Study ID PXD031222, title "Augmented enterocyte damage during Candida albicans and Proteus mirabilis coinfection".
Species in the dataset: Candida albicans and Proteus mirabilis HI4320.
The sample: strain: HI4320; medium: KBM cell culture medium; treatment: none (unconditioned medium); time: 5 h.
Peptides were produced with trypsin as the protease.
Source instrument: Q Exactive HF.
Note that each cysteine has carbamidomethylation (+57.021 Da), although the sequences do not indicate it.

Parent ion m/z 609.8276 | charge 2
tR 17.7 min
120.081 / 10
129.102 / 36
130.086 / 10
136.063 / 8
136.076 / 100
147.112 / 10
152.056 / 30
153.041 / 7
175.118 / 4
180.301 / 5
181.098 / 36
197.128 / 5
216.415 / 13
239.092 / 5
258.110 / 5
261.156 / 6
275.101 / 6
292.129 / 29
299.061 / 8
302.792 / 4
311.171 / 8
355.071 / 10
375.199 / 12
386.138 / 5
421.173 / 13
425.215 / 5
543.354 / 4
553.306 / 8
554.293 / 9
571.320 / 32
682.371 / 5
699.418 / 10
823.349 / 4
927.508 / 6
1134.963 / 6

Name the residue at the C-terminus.
The residue is lysine (K).

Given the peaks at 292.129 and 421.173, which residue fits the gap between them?
Gap 129.044: glutamate (E), residue mass 129.043.

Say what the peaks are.
147.112 is y1 +K, 261.156 is y2 +N, 375.199 is y3 +N, 571.320 is y5 +PV, 699.418 is y6 +K, 292.129 is b2 +YQ, 421.173 is b3 +E, 129.102 is y1-H2O, 130.086 is y1-NH3, 554.293 is y5-NH3, 275.101 is b2-NH3, 197.128 is int(PV), 258.110 is int(QE), 311.171 is int(PVN), 425.215 is int(PVNN), 136.076 is immonium Y

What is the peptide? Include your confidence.
YQEVKPVNNK (confidence 99%)

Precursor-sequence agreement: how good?
Calc. m/z 609.8275, error +0.2 ppm.

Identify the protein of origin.
Protein HemX (hemX, Q51887, Proteus mirabilis), residues 25 to 34; the same sequence is also encoded elsewhere (other genes: 2).